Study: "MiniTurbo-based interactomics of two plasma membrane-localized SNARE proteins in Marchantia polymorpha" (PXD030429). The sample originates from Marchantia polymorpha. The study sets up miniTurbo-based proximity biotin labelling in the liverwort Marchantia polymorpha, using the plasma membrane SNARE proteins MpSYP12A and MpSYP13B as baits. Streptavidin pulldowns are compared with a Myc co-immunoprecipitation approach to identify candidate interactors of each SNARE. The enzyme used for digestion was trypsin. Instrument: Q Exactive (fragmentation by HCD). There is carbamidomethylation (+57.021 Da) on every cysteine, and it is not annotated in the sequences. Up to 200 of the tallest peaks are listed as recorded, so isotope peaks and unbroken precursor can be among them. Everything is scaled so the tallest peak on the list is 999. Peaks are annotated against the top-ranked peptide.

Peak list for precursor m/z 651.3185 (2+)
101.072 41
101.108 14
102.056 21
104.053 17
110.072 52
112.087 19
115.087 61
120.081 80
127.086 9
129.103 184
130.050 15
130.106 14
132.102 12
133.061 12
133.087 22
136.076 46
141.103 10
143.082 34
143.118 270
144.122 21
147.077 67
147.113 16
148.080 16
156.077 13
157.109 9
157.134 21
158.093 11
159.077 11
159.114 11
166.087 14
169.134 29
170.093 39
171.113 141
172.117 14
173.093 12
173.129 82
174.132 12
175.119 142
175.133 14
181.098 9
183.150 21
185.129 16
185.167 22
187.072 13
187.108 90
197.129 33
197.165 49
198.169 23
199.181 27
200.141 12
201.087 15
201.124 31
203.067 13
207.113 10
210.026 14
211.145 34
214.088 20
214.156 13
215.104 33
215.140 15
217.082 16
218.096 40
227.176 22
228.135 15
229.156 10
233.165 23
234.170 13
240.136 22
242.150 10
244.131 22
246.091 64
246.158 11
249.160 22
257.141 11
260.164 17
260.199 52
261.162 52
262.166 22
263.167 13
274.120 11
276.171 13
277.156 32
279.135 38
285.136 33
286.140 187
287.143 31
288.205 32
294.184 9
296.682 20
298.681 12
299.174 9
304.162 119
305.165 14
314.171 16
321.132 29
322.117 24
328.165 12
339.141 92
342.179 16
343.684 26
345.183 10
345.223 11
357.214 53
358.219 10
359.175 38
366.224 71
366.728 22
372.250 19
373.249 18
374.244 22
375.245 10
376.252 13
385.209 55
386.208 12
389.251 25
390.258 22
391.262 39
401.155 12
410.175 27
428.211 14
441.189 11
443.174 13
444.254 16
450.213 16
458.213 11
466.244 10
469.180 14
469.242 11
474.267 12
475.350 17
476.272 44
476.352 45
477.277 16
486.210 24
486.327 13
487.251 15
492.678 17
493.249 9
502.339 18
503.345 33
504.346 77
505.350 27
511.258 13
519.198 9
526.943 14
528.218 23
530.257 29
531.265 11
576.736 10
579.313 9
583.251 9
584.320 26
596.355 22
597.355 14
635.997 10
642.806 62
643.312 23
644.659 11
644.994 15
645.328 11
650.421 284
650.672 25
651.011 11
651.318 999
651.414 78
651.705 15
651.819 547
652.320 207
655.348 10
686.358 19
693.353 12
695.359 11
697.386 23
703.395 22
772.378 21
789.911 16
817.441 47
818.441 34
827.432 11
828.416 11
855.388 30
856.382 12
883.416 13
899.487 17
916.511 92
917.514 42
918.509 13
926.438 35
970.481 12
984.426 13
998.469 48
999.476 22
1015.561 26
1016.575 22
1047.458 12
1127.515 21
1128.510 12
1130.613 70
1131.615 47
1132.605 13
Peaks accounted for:
mz,ion
102.06,imm(E)
104.05,imm(M)
112.09,imm(R-NH3)
157.11,y1-H2O
158.09,y1-NH3
175.12,y1
218.10,a2
246.09,b2
304.16,y2
305.17,y2+i
343.68,y5²⁺
359.18,b3
530.26,y4
531.27,y4+i
642.81,p-NH3²⁺
643.31,p-NH3²⁺+i
651.32,p²⁺
651.82,p²⁺+i
652.32,p²⁺+2i
686.36,y5
772.38,b7
855.39,y7-NH3
926.44,y8-NH3
970.48,a9
998.47,b9
999.48,b9+i
1127.52,b10
1128.51,b10+i
Candidate: NMLAGERPEER - 98%
Elemental formula: C52H88N18O19S; Backbone bonds with an ion: 6 of 10; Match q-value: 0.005; Order not fixed by the main ion series: N1-M2, A4-E6, P8-E9